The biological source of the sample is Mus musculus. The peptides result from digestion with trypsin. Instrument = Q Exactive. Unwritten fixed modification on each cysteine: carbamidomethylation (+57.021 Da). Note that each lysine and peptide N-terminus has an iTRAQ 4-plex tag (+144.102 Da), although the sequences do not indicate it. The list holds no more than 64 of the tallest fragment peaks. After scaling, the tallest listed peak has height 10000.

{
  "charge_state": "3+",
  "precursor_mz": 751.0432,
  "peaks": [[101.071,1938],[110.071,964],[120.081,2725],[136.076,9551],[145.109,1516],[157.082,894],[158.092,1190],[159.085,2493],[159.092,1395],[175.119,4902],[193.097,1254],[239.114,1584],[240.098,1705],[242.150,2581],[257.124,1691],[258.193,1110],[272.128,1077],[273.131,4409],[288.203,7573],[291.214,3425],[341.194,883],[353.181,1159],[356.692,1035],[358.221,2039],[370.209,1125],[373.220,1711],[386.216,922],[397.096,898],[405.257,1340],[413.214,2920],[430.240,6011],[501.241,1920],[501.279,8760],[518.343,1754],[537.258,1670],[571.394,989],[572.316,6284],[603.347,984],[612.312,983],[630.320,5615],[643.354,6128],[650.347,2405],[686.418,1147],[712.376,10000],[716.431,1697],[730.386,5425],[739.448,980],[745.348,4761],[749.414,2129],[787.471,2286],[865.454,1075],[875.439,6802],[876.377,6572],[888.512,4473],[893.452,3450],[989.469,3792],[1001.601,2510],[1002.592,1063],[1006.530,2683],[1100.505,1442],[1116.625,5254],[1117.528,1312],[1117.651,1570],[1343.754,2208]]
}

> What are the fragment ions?
mz,ion
175.12,y(1)+
430.24,y(4)+
630.32,y(6)+
745.35,y(7)+
989.47,y(9)+
1117.53,y(10)+
258.19,b(1)+
373.22,b(2)+
501.28,b(3)+
572.32,b(4)+
643.35,b(5)+
730.39,b(6)+
893.45,b(7)+
1006.53,b(8)+
158.09,y(1)-NH3+
413.21,y(4)-NH3+
612.31,y(6)-H2O+
1100.51,y(10)-NH3+
712.38,b(6)-H2O+
875.44,b(7)-H2O+
865.45,a(7)+
242.15,LQ internal
257.12,QQ internal
370.21,LQQ internal
101.07,immonium Q
136.08,immonium Y
145.11,whole tag

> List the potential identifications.
1) LDQAASYLQQLMDEAPSAR	very high, 99%

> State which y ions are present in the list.
y1, y4, y6, y7, y9 and y10.

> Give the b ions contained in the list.
b1, b2, b3, b4, b5, b6, b7 and b8.

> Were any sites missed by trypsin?
No missed cleavages.

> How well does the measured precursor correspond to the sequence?
The mass error is +0.2 ppm, as the calculated m/z is 751.0430.